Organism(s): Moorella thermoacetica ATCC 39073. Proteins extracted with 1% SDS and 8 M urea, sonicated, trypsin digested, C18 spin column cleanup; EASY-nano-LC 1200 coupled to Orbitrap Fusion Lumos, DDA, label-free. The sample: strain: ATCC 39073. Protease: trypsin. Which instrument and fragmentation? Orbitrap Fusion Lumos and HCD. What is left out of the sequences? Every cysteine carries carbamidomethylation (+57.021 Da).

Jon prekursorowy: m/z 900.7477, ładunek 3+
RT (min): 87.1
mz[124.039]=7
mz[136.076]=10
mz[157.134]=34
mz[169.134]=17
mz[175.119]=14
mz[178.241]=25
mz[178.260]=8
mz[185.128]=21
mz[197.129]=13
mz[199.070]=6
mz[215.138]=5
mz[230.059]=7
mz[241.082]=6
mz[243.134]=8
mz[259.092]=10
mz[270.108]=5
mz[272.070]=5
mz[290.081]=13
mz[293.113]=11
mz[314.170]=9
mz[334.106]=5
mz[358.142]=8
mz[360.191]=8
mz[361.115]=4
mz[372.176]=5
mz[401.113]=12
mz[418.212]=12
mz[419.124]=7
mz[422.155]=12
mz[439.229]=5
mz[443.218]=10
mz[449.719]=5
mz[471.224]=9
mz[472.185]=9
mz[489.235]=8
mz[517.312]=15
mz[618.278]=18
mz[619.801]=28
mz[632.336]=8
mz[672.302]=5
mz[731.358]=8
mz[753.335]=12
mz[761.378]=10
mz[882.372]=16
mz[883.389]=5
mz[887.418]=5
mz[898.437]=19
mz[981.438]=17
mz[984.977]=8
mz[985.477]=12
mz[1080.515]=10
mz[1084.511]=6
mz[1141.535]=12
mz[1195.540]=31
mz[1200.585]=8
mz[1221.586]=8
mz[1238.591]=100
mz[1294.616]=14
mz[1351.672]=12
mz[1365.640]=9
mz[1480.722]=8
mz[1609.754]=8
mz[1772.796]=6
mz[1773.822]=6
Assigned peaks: y1 +R at 175.119; y5 at 517.312; y6 +D at 632.336; y7 +E at 761.378; y8 +H at 898.437; y8^2 at 449.719; y9 +W at 1084.511; y10 +G at 1141.535; y11 +P at 1238.591; y11^2 at 619.801; y12 +L at 1351.672; y13 +E at 1480.722; y14 +E at 1609.754; y17^2 +PVY at 984.977; b2 +AL at 185.128; b3 +E at 314.170; b4 +E at 443.218; a2 at 157.134; internal PV-28 at 169.134; internal PV at 197.129; internal IT at 215.138; internal EE-18 at 241.082; internal LE at 243.134; internal EE at 259.092; internal EC-18 at 272.070; internal EC at 290.081; internal YE at 293.113; internal PVY at 360.191; internal LEE at 372.176; internal EEC-18 at 401.113; internal EEC at 419.124; internal YEE at 422.155; internal EPVY at 489.235; internal PVYEE at 618.278; internal PVYEEL at 731.358; immonium Y at 136.076; y17^2 isotope at 985.477
Peptide candidates:
1. ALEECEPVYEELPGWHEDITGAR, probability 99%
Chemical formula: C118H174N30O41S; Monoisotopic mass: 2699.2173 Da; Bonds covered: 15 of 22; Observed mass: 2699.221 Da; Stretches of unproven order: A1-L2, C5-E6, P7-Y9, I19-A22